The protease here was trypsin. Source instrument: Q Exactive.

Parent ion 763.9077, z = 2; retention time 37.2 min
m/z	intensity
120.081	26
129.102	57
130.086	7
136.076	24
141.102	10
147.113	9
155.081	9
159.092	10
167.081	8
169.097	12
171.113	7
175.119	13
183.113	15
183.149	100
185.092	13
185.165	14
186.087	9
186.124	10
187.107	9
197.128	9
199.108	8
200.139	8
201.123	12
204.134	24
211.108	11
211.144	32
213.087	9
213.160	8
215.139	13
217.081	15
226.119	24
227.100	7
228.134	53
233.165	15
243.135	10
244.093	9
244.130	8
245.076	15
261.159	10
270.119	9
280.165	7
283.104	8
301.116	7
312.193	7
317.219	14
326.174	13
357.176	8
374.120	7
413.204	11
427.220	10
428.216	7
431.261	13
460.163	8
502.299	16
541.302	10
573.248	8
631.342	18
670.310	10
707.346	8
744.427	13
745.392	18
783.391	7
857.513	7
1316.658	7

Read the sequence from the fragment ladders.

For the precursor at m/z 763.9077 in charge state 2+, the neutral mass is 1525.801 Da.

y series, C-terminal end first, starting from the mass of water plus a proton (19.018):
y1 147.113: +128.095 = K
y2 204.134: +57.021 = G
y3 317.219: +113.085 = L/I
y4 431.261: +114.042 = N
y5 502.299: +71.038 = A
y6 631.342: +129.043 = E
y7 744.427: +113.085 = L/I
y8 857.513: +113.086 = L/I
y? 1316.658: +459.145 = a gap, left open
Beyond the last y ion, up to the whole peptide (MH+): 210.15 = a gap, perhaps L/I + P

Reading from the N-terminal end, the b series starts at a proton (1.007):
b2 211.144: +210.137 = a gap, perhaps L/I + P
b3 312.193: +101.049 = T
b4 427.220: +115.027 = D
b6 670.310: +243.090 = a gap, perhaps D + Q, or E + N, or G + W
b7 783.391: +113.081 = L/I

Putting the steps together: (210.137 Da)TD(243.090 Da)LLEANLGK. This is not a full sequence. Any L could be I.

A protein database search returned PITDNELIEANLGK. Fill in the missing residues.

- PI: calculated 210.137, observed 210.137
- NE: calculated 243.086, observed 243.090
Its calculated mass is 1525.799 Da, and the precursor gives 1525.801.

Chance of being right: 99%
Matched peaks: 183.149 a2 | 129.102 y1-18 | 211.144 b2 | 204.134 y2 | 631.342 y6 | 502.299 y5 | 317.219 y3 | 744.427 y7 | 431.261 y4 | 427.220 b4 | 186.124 y2-18 | 670.310 b6 | 147.113 y1 | 187.107 y2-17 | 357.176 internal-NEL | 428.216 internal-IEAN | 857.513 y8 | 130.086 y1-17 | 1316.658 y12 | 312.193 b3 | 783.391 b7